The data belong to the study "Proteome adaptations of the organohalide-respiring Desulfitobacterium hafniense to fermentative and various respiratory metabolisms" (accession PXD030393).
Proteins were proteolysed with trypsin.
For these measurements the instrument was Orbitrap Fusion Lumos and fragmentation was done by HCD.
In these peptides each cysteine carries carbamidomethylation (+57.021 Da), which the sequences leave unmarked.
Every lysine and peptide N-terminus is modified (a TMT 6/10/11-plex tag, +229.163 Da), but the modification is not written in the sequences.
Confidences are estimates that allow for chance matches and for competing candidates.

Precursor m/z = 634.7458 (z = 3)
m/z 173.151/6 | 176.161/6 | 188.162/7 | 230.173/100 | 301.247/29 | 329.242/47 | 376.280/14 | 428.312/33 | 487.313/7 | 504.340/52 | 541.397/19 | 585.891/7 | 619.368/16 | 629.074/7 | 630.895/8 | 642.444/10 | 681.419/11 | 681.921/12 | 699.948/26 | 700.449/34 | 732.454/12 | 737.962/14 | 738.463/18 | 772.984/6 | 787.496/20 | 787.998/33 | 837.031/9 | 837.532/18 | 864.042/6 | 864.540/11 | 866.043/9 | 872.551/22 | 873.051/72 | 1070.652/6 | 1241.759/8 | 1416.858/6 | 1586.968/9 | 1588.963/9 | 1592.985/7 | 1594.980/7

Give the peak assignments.
376.280 -> y1 +K, 504.340 -> y2 +Q, 619.368 -> y3 +D, 732.454 -> y4 +L, 630.895 -> y7^2 +GNK, 681.419 -> y8^2 +T, 737.962 -> y9^2 +L, 787.496 -> y10^2 +V, 329.242 -> b1 +V, 428.312 -> b2 +V, 541.397 -> b3 +L, 642.444 -> b4 +T, 585.891 -> b7^2 +GNK, 699.948 -> b9^2 +LD, 487.313 -> y2-NH3, 301.247 -> a1, 629.074 -> precursor-NH3^3, 230.173 -> tag ion, 681.921 -> y8^2 iso1, 700.449 -> b9^2 iso1, 738.463 -> y9^2 iso1, 787.998 -> y10^2 iso1

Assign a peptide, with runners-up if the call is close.
1. VVLTGNKLDQK, very strong, 99%

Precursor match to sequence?
Expected m/z 634.7379; deviation +12.5 ppm.

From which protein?
Large ribosomal subunit protein uL13 (rplM, B8FW04), residues 62 to 72.

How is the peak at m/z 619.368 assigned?
mz=619.368; ion=y3; description=the last 3 residues (DQK), charge 1+

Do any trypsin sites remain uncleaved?
missed=1; after K7.